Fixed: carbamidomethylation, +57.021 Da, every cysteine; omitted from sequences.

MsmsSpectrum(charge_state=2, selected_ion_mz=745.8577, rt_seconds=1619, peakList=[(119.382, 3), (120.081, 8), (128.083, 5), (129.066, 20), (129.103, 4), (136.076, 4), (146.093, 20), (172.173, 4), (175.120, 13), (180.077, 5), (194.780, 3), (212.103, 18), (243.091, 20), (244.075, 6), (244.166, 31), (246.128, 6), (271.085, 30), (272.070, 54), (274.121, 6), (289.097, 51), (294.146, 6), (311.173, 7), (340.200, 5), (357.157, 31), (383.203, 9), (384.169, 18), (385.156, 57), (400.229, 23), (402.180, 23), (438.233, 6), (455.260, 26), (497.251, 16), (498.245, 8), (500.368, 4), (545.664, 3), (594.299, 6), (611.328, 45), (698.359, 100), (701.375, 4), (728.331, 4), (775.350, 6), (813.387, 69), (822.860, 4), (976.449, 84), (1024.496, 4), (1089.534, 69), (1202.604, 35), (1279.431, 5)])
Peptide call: QCILYDSPNPGAR
Posterior probability: 99%
Next best: n/a
PTMs: only the fixed ones
Formula: C63H99N19O21S
Calculated monoisotopic mass: 1489.6984 Da
Bond coverage: 8 of 12
Taxon: Sordaria macrospora
Measured neutral mass: 1489.701 Da
Order not shown by the fragments: Q1-C2, P8-N9, P10-A12
Fragment annotation: 175.120 y1, 400.229 y4, 611.328 y6, 698.359 y7, 813.387 y8, 976.449 y9, 1089.534 y10, 289.097 b2, 402.180 b3, 383.203 y4-17, 594.299 y6-17, 271.085 b2-18, 272.070 b2-17, 384.169 b3-18, 385.156 b3-17, 497.251 b4-18, 775.350 b6-18, 129.066 internal GA, 212.103 internal PN, 246.128 internal CI-28, 274.121 internal CI, 136.076 Imm-Y

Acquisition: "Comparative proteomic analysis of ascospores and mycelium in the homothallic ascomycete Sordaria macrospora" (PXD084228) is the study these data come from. The specimen is from Sordaria macrospora. Enzymatic digestion was performed using trypsin. Recorded with HCD fragmentation (instrument: Q Exactive HF).